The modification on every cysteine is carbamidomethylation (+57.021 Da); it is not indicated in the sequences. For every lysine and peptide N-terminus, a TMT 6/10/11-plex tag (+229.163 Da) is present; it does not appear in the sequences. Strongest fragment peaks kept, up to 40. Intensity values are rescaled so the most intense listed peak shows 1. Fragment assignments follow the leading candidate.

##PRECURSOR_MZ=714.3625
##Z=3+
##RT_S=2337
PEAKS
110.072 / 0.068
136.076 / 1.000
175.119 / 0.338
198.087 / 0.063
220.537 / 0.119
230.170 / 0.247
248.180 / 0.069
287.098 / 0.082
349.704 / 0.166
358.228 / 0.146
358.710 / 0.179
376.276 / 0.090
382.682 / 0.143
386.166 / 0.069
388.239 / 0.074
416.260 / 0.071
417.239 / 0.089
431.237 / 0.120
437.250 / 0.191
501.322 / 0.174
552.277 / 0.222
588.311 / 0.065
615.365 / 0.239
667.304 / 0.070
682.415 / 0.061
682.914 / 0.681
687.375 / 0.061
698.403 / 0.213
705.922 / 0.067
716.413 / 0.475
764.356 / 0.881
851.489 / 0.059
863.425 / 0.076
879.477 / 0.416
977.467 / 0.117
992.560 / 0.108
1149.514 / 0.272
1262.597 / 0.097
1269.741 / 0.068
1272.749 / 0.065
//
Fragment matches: imm(Y) = 136.076, y1 = 175.119, whole tag = 230.170, GDN internal = 287.098, y6(2+) = 382.682, GDNV internal = 386.166, b2 = 388.239, y3 = 437.250, b3 = 501.322, y4 = 552.277, b4 = 615.365, y5 = 667.304, b5-H2O = 698.403, b5 = 716.413, y6 = 764.356, y7 = 863.425, b6 = 879.477, y8 = 977.467, b7 = 992.560, y10 = 1149.514, y11 = 1262.597
Putative peptide: SAINTYIGDNVPDDYVR [confident, 99%]
Modified residues: only the fixed ones
Chemical formula: C91[13C]4H146N23[15N]O32
Monoisotopic mass: 2140.0640 Da
Error: +0.8 ppm
Backbone bonds with an ion: 13 of 16
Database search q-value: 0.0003
From protein: Adenylyl-sulfate reductase subunit alpha (DQK91_00230, A0A6P1ZPA3)
Position in protein: 75-91
Measured neutral mass: 2140.066 Da
Peptide ends: one end was not made by the enzyme
Residues whose order the peaks leave open: S1-A2, G8-D9, Y15-V16

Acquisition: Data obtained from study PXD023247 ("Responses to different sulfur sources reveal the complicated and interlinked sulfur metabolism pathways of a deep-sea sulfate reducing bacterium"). Organism of origin: Oceanidesulfovibrio marinus. Sample details: run type: fraction series; strain: CS1; material: cells. The peptides result from digestion with trypsin. How were the spectra acquired? On Q Exactive Plus, using HCD.